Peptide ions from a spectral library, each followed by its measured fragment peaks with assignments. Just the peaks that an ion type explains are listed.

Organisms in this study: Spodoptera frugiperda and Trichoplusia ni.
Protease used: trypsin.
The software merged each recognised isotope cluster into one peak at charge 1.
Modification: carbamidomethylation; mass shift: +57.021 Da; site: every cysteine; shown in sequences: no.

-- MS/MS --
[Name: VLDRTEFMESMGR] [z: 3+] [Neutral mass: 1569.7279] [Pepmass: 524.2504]
#1 (120.081, 0.18) "imm(F)"
#2 (158.092, 0.04) "y1-NH3"
#3 (175.119, 0.14) "y1"
#4 (185.165, 0.19) "a2"
#5 (213.160, 0.04) "b2"
#6 (232.140, 0.08) "y2"
#7 (363.183, 0.07) "y3"
#8 (450.213, 0.39) "y4"
#9 (502.226, 0.04) "internal DRTE"
#10 (561.240, 0.03) "y5-H2O"
#11 (579.256, 0.53) "y5"
#12 (670.789, 0.09) "y11-H2O^2"
#13 (686.385, 0.03) "a6"
#14 (710.296, 0.23) "y6"
#15 (714.379, 0.38) "b6"
#16 (833.454, 0.04) "a7"
#17 (857.369, 0.07) "y7"
#18 (861.447, 0.53) "b7"
#19 (992.487, 0.07) "b8"
#20 (1243.562, 0.21) "y10"
#21 (1358.583, 1.00) "y11"
#22 (1471.668, 0.89) "y12"
ID confidence: firm